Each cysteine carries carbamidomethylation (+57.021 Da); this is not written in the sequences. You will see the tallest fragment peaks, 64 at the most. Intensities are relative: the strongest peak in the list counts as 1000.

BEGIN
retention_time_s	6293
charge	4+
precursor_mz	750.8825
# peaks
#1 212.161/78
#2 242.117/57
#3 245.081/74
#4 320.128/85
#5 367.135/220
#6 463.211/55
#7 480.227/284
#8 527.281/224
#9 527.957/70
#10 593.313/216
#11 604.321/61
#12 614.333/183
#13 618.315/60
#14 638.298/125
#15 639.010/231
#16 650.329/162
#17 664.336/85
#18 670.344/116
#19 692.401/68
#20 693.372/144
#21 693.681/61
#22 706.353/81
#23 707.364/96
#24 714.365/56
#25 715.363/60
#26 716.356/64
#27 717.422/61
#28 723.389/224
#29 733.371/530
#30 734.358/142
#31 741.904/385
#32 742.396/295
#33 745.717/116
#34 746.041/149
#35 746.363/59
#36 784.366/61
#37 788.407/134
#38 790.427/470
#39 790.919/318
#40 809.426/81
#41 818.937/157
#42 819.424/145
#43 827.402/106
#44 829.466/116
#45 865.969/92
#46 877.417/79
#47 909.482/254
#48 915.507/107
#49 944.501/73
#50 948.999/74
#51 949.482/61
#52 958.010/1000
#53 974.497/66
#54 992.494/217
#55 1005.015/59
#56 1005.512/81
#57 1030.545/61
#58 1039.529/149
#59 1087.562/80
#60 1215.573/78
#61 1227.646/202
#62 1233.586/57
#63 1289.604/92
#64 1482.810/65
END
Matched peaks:
692.401 y(6)+
829.466 y(7)+ +H
944.501 y(8)+ +D
1227.646 y(11)+ +PSV
614.333 y(11)++
693.372 y(13)++ +GT
1482.810 y(14)+ +P
741.904 y(14)++
790.427 y(15)++ +P
527.281 y(15)+++
818.937 y(16)++ +G
1005.015 y(20)++
670.344 y(20)+++
707.364 b(8)+
992.494 b(11)+ +DGL
1233.586 b(14)+ +PGS
733.371 y(14)-NH3++
974.497 b(11)-H2O+
1215.573 b(14)-H2O+
746.363 prec-H2O++++
242.117 internal PGS
1005.512 y(20)++ isotope
Interpretation: GFPGPPGPDGLPGSMGPPGTPSVDHGFLVTR
Assignment confidence: 0.90
Elemental formula: C135H202N36O40S
Mass error: +13.6 ppm
Intensity explained: 37%
Source protein: Collagen alpha-1(IV) chain (COL4A1, P02462)
Protein positions: 1420-1450
Protein's organism: Homo sapiens
Observed mass: 2999.501 Da

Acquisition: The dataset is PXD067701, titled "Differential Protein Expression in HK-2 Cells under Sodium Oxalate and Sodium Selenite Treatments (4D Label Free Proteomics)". Species: Homo sapiens. Sample conditions: strain: HK-2; material: cells. Proteolysis was carried out with trypsin. Fragmentation: HCD; instrument: Q Exactive.